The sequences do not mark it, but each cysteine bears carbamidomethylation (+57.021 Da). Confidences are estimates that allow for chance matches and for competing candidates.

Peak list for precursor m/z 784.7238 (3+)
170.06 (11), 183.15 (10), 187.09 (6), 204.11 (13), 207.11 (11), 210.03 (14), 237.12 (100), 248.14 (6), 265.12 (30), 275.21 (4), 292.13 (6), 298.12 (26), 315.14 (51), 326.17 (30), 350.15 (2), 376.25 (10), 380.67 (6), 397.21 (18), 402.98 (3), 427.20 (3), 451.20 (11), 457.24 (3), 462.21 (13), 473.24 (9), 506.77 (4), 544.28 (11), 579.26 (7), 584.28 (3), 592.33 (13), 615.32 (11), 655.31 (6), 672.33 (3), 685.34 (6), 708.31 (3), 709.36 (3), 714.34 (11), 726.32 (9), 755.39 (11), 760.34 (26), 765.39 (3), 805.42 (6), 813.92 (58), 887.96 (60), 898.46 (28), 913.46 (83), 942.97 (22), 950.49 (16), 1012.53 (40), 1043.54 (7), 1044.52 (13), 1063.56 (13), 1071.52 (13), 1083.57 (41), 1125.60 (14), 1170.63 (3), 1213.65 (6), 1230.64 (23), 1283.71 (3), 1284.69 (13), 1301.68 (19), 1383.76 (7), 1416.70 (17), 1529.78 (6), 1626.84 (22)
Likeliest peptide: TYWQFPLDAFAVGTYSETKK (confident)
Formula: C112H158N24O32
Theoretical neutral mass: 2351.1474 Da
Bonds covered: 15 of 19
Precursor neutral mass: 2351.150 Da
Residues the ladder does not order: T1-Y2, G13-T14, S16-E17
Peak labels: 237.12 = a2+ | 265.12 = b2+ | 275.21 = y2+ | 315.14 = WQ internal | 326.17 = PLD internal | 350.15 = YW internal | 376.25 = y3+ | 397.21 = PLDA internal | 451.20 = b3+ | 457.24 = y8++ | 462.21 = WQF internal | 473.24 = FPLD internal | 506.77 = y9++ | 544.28 = PLDAF internal | 579.26 = b4+ | 592.33 = y5+ | 615.32 = PLDAFA internal | 708.31 = b5-H2O+ | 726.32 = b5+ | 755.39 = y6+ | 765.39 = y14++ | 813.92 = y15++ | 913.46 = y8+ | 942.97 = y17-NH3++ | 1012.53 = y9+ | 1044.52 = y18++ | 1083.57 = y10+ | 1230.64 = y11+ | 1301.68 = y12+ | 1416.70 = y13+ | 1529.78 = y14+ | 1626.84 = y15+

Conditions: Sample organism: Caenorhabditis elegans. Sample conditions: material: whole worms; extract: tryptic digest of worm lysate. Peptides were produced with trypsin as the protease. MS instrument: Q Exactive.